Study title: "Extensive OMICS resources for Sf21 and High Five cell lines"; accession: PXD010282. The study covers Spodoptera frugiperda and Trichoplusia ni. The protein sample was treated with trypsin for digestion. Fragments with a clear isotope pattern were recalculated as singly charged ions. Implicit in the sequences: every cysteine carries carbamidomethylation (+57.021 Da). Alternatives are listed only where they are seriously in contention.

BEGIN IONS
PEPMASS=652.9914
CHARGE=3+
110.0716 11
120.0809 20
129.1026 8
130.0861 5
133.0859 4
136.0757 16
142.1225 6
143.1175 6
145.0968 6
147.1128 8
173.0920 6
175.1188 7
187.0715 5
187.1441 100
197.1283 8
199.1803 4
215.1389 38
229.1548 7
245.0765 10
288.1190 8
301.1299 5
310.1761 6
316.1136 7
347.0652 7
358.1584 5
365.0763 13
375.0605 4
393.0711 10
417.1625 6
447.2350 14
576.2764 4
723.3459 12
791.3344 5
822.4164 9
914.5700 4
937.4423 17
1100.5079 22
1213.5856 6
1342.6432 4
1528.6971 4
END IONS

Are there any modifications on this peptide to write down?
None.

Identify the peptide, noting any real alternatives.
TLITADELYDVFEHYK [almost certain]

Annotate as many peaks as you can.
imm H at 110.0716, imm F at 120.0809, y(1)-H2O at 129.1026, y(1)-NH3 at 130.0861, imm Y at 136.0757, int. TA-CO at 145.0968, y(1) at 147.1128, int. TA at 173.0920, int. AD at 187.0715, a(2) at 187.1441, b(2)-H2O at 197.1283, b(2) at 215.1389, int. DE at 245.0765, int. TAD at 288.1190, int. HY at 301.1299, y(2) at 310.1761, int. ADE at 316.1136, int. DEL at 358.1584, int. TADE at 417.1625, y(3) at 447.2350, y(4) at 576.2764, y(5) at 723.3459, y(6) at 822.4164, y(7) at 937.4423, y(8) at 1100.5079, y(9) at 1213.5856, y(10) at 1342.6432, y(12) at 1528.6971

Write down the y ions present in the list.
y1, y2, y3, y4, y5, y6, y7, y8, y9, y10 and y12.